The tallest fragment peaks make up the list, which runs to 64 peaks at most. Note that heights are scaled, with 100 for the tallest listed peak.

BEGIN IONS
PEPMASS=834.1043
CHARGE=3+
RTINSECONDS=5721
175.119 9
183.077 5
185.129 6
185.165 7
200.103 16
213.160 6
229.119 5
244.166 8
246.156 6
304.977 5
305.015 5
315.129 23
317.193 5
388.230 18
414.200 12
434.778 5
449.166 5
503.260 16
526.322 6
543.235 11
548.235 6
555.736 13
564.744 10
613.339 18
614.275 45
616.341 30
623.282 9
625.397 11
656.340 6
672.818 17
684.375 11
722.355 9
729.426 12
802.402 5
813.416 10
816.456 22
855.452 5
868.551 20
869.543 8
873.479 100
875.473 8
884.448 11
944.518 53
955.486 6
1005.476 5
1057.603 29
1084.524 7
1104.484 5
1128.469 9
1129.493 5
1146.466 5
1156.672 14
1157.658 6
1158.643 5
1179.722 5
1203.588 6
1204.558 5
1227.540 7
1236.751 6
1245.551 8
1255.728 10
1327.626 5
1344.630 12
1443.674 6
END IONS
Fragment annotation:
ion	m/z
y1	175.119
b2-NH3	183.077
internal-IA	185.129
internal-VI-CO	185.165
b2	200.103
internal-VI	213.160
internal-VE	229.119
y2	246.156
b3	315.129
y3	317.193
y4	388.230
b4	414.200
y5	503.260
b5	543.235
b6	614.275
y6	616.341
y7	729.426
y8	816.456
y9	873.479
y10	944.518
y11	1057.603
b12-H2O	1128.469
y12	1156.672
b13-H2O	1227.540
b13	1245.551
y13	1255.728
b14	1344.630
Ranked matches:
  AQDVEAGDGTTTVVVIAGSLLDAAAR (very high)
Modified residues: none; Intensity explained: 64%; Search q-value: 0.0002

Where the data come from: The enzyme used for digestion was trypsin. Spectra were recorded on Q Exactive HF-X using HCD fragmentation.